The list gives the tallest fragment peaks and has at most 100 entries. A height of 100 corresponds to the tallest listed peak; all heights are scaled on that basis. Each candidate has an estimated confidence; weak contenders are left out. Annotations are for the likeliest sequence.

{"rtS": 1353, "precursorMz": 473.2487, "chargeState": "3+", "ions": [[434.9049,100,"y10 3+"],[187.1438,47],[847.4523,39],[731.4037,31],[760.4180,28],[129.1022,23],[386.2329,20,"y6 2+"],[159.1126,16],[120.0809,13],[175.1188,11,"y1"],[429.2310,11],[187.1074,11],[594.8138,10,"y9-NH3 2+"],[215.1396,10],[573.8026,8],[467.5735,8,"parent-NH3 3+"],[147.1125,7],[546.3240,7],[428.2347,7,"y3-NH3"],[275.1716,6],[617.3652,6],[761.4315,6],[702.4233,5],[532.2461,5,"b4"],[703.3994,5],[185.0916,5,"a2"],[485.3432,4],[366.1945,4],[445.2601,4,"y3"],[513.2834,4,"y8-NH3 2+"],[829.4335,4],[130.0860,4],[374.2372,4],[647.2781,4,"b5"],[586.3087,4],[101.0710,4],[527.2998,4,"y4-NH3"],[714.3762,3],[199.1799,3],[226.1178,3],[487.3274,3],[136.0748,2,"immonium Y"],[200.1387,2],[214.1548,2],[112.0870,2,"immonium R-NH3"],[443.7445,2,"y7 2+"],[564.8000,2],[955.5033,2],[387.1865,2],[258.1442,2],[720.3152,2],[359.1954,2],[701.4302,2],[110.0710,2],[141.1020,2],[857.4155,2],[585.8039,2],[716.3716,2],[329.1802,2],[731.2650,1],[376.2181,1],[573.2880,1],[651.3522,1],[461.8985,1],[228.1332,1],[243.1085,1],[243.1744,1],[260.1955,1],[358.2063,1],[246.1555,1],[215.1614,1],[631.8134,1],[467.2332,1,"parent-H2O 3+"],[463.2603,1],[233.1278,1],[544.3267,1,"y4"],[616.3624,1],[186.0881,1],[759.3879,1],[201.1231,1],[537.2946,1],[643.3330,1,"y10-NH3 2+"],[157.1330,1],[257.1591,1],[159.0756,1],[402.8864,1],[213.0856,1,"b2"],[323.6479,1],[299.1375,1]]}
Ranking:
  DPYRDNLVNRR: 0.98
Molecular formula: C59H96N22O19; Theoretical neutral mass: 1416.7222 Da; Share of listed intensity explained: 34%; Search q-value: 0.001; Neutral mass: 1416.724 Da; Order not shown by the fragments: Y3-R4, N6-L7, N9-R10
Likely co-fragmented peptide: TINAGIQTK (2+, m/z 473.27): y1 147.1125, b2 215.1396, b3 329.1802, y3 376.2181, y5 546.3240, y7 731.4037

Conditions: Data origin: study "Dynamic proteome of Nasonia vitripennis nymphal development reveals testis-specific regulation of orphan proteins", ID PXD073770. This one is from Nasonia vitripennis. Digestion was done with trypsin. The instrument in this experiment was Q Exactive HF.